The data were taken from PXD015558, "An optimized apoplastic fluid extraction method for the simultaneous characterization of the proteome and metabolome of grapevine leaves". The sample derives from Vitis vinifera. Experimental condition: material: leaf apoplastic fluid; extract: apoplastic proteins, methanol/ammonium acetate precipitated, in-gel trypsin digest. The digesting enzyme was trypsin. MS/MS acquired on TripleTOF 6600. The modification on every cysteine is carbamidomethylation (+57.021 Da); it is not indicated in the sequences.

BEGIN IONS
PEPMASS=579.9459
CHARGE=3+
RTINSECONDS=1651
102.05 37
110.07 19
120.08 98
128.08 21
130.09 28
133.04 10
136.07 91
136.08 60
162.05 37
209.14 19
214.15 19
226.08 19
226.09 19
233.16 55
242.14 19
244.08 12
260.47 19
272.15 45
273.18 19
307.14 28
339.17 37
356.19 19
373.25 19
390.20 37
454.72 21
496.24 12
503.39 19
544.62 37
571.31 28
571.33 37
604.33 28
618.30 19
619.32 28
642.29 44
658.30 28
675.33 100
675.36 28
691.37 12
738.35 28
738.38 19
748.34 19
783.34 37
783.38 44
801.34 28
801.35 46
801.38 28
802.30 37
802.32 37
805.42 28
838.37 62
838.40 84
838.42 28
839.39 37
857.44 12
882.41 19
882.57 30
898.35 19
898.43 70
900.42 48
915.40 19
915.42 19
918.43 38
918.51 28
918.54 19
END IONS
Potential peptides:
* ELKEGDEVYGDINEK, fairly high
Formula: C74H116N18O30; Intensity explained: 30%; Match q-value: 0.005; Observed mass: 1736.816 Da
Fragment annotation:
| m/z | ion |
|---|---|
| 675.33 | y6 |
| 136.07 | imm. Y |
| 838.40 | y7 |
| 900.42 | b8 |
| 801.35 | b7 |
| 102.05 | a1 |
| 390.20 | y3 |
| 783.34 | b7-H2O |
| 839.39 | y7 iso1 |
| 130.09 | y1-NH3 |
| 658.30 | y6-NH3 |
| 618.30 | y5 |
| 748.34 | y13^2 |
| 882.41 | b8-H2O |